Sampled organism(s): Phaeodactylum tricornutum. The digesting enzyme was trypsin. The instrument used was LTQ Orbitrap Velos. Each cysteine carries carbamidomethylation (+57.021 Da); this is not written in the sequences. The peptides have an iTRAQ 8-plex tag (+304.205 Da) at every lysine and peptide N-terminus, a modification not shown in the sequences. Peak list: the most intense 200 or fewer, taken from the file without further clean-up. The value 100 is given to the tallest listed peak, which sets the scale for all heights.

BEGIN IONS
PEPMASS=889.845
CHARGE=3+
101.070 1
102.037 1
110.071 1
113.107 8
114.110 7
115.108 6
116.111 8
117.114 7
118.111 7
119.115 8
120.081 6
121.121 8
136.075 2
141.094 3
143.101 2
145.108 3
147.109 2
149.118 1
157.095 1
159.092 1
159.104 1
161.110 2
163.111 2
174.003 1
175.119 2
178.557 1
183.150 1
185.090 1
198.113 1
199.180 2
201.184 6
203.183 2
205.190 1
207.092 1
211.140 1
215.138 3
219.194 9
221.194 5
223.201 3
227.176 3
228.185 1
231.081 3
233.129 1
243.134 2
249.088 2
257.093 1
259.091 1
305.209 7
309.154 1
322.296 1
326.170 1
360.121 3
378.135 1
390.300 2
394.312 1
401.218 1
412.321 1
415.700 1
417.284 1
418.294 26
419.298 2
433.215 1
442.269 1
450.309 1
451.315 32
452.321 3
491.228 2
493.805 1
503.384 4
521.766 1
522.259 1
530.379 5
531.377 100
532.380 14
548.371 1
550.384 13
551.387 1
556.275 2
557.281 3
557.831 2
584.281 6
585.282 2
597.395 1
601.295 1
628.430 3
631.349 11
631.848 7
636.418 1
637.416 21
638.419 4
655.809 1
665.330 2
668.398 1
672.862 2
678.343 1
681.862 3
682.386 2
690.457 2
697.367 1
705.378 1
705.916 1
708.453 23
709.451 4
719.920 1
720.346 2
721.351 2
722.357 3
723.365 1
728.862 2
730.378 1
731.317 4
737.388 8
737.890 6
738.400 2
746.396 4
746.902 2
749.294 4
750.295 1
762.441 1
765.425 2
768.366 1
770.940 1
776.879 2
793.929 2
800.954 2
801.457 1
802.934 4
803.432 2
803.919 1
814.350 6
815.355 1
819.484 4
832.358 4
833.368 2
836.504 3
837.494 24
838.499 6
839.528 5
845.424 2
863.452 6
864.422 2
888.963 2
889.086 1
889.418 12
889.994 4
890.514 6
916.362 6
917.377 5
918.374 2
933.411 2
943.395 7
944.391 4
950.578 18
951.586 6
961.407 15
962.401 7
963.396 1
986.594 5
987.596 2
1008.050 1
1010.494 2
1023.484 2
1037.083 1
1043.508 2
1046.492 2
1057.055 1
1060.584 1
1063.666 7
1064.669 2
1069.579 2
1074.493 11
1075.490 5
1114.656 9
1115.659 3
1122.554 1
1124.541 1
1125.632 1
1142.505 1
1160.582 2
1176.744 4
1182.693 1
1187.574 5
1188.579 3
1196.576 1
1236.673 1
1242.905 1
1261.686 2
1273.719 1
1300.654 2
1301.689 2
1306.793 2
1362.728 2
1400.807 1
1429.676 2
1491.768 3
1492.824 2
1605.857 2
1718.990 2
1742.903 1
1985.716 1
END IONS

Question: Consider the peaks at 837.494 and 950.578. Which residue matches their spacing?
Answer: The step is 113.084; leucine or isoleucine (L/I) has residue mass 113.084 and matches it.

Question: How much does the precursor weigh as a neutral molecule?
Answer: Subtract 1.00728 from the m/z and multiply the result by 3: 2666.513 Da.

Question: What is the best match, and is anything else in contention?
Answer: LLPPNFQM[Oxidation]TELLLEASVK
Confidence: firm, 99%

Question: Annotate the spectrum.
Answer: imm Q = 101.07, reporter ion = 113.11, reporter ion = 114.11, reporter ion = 115.11, reporter ion = 116.11, reporter ion = 117.11, reporter ion = 118.11, reporter ion = 119.12, reporter ion = 121.12, int. LL-CO = 199.18, int. EL-CO = 215.14, int. LL = 227.18, int. M[Oxidation]T-H2O = 231.08, int. EL = 243.13, int. M[Oxidation]T = 249.09, whole tag = 305.21, int. PPN = 309.15, a1 = 390.30, b1 = 418.29, b1 13C = 419.30, y1 = 451.32, y1 13C = 452.32, a2 = 503.38, b2 = 531.38, b2 13C = 532.38, y2 = 550.38, y2 13C = 551.39, int. PPNFQ = 584.28, int. PPNFQ 13C = 585.28, b3 = 628.43, y3 = 637.42, y3 13C = 638.42, y4 = 708.45, y4 13C = 709.45, int. PPNFQM[Oxidation] = 731.32, y5-H2O = 819.48, y5 = 837.49, y5 13C = 838.50, b5 = 839.53, y6 = 950.58, y6 13C = 951.59, b6 = 986.59, b6 13C = 987.60, y7 = 1063.67, y7 13C = 1064.67, b7 = 1114.66, b7 13C = 1115.66, y8 = 1176.74, b8 = 1261.69, b9 = 1362.73, b10 = 1491.77

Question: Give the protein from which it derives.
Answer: NADH:ubiquinone reductase (non-electrogenic) (PTTT1_LOCUS53510, A0A8J9TFD5), residues 414 to 431.

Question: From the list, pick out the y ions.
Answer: y1, y2, y3, y4, y5, y6, y7 and y8.